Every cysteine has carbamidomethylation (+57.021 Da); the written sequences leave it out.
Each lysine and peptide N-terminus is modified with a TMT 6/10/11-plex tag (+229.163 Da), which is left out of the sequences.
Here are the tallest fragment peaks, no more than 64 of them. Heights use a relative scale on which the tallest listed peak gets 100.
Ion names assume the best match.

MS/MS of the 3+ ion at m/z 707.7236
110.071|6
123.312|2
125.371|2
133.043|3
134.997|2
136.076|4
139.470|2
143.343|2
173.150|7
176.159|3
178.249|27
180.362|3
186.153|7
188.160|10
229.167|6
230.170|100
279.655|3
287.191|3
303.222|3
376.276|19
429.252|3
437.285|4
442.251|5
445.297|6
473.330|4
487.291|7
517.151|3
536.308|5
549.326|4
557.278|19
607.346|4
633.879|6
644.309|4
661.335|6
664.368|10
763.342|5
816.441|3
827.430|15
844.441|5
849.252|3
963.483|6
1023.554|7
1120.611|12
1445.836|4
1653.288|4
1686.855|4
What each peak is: 376.276: y1 +K, 536.308: y2 +C, 607.346: y3 +A, 664.368: y4 +G, 827.430: y5 +Y, 1023.554: y7 +PV, 1120.611: y8 +P, 442.251: b2 +PD, 557.278: b3 +D, 644.309: b4 +S, 133.043: imm(C(cam)), 136.076: imm(Y), 230.170: tag ion
What it could be:
- PDDSKPPVYGACK (0.99)
Modifications: only the fixed ones | Molecular formula: C86[13C]12H156N19[15N]3O27S | Theoretical neutral mass: 2120.1545 Da | Error: -2.6 ppm | Matched intensity: 56% | Protein: Fumarylacetoacetase (FAH, P16930) | Protein's organism: Homo sapiens | Observed mass: 2120.149 Da | Residues the ladder does not order: P1-D2, P7-V8

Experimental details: Sampled organism(s): Homo sapiens. Secretomes dried, processed by SP3, digested with trypsin/LysC, TMT-labelled, pooled, high-pH reversed-phase fractionated into 8 fractions; nanoLC C18 50 cm, DDA on Q Exactive Plus or Orbitrap Fusion Lumos. Recorded for this sample: material: secretome (cell culture supernatant). Protein cleavage by trypsin.